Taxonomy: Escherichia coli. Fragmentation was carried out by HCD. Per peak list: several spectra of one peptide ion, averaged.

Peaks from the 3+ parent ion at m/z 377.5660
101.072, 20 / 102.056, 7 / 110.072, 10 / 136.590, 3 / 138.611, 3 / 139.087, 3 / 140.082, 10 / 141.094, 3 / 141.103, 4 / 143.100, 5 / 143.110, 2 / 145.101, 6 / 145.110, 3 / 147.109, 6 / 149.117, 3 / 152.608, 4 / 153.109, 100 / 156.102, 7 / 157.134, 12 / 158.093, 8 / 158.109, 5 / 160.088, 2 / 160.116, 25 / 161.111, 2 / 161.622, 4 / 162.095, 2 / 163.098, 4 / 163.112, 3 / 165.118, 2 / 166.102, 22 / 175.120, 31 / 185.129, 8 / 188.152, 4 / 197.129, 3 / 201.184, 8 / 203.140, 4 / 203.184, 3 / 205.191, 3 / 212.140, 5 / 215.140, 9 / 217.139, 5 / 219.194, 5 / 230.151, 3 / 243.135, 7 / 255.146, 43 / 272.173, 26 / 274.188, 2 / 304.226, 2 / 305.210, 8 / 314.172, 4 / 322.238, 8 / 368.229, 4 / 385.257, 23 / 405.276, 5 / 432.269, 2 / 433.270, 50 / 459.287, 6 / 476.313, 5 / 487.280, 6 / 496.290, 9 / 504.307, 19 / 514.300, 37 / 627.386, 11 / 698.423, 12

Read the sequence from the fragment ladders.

Taking the precursor at m/z 377.5660 with its charge of 3+, we get a neutral mass of 1129.676 Da.

y series, C-terminal residue first, counted from water plus a proton (19.018):
y1 175.120: +156.102 = R
y2 272.173: +97.053 = P
y3 385.257: +113.084 = L/I
y4 514.300: +129.043 = E
y5 627.386: +113.086 = L/I
y6 698.423: +71.037 = A
Interval from the last y ion to the full peptide (MH+): 432.26 = Q with the terminal +304.21

Take a proton (1.007) as the start and read the b series from the N-terminus:
b1 433.270: +432.263 = Q with the terminal +304.21
b2 504.307: +71.037 = A

The match is (itraq8)-QALELPR (calculated mass 1129.676 Da). Caveat: nothing in these steps tells L from I.

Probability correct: 99%
Fragment matches: 175.120 y_1, 272.173 y_2, 136.590 y_2^2, 385.257 y_3, 514.300 y_4, 627.386 y_5, 698.423 y_6, 433.270 b_1, 504.307 b_2, 158.093 y_1-17, 255.146 y_2-17, 368.229 y_3-17, 496.290 y_4-18, 487.280 b_2-17, 405.276 a_1, 476.313 a_2, 157.134 AL-28 internal, 185.129 AL internal, 215.140 LE-28 internal, 243.135 LE internal, 314.172 ALE internal, 101.072 Imm-Q, 102.056 Imm-E, 305.210 tag ion